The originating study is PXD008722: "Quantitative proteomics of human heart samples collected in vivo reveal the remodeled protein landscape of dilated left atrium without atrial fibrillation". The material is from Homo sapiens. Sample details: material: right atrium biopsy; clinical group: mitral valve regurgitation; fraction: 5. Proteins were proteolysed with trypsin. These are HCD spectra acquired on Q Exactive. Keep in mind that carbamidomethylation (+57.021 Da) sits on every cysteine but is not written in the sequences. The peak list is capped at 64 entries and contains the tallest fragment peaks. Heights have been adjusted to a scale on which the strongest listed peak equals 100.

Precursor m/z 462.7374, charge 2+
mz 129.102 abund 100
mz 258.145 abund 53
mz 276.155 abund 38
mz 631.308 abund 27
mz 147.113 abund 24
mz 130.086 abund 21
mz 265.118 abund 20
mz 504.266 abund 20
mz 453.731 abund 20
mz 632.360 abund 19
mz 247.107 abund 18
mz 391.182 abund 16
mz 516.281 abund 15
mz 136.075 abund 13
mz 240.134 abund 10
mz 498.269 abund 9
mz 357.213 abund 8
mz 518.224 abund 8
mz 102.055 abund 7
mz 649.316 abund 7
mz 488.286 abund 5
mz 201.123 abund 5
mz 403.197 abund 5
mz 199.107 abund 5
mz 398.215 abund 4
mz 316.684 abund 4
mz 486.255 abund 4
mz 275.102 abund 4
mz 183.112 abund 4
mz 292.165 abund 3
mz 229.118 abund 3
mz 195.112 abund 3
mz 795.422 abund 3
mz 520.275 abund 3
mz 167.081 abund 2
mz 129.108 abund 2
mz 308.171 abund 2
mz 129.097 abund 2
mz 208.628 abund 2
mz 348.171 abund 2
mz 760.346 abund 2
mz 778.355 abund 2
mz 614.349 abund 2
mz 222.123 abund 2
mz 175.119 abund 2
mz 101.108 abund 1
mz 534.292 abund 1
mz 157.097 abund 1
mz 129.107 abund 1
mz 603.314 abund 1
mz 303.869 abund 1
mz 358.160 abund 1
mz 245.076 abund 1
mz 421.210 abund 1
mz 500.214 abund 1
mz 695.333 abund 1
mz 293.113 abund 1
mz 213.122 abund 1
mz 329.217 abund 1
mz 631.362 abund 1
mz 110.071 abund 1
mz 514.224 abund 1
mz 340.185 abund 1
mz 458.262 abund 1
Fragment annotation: y1 +K at 147.113 | y2 +E at 276.155 | y3 +D at 391.182 | y4 +I at 504.266 | y5 +K at 632.360 | y5²⁺ at 316.684 | y6 +Y at 795.422 | y6²⁺ at 398.215 | b2 +EY at 293.113 | b3 +K at 421.210 | b4 +I at 534.292 | b5 +D at 649.316 | b6 +E at 778.355 | y1-H2O at 129.102 | y1-NH3 at 130.086 | y2-H2O at 258.145 | y4-H2O at 486.255 | y5-H2O at 614.349 | y5-NH3²⁺ at 308.171 | b2-H2O at 275.102 | b3-H2O at 403.197 | b4-H2O at 516.281 | b5-H2O at 631.308 | b6-H2O at 760.346 | a1 at 102.055 | a2 at 265.118 | p-H2O²⁺ at 453.731 | internal-ID-CO at 201.123 | internal-ID at 229.118 | internal-DE at 245.076 | internal-YK at 292.165 | internal-KID at 357.213 | internal-IDE at 358.160 | internal-YKID at 520.275 | Imm-K at 101.108 | Imm-Y at 136.075
Shortlist:
1. EYKIDEK (confidence 99%)
Modified residues: none | Chemical formula: C41H65N9O15 | Cleavages seen: 6 of 6 | From protein: UV excision repair protein RAD23 homolog B (RAD23B, P54727) | Organism: Homo sapiens | Observed mass: 923.460 Da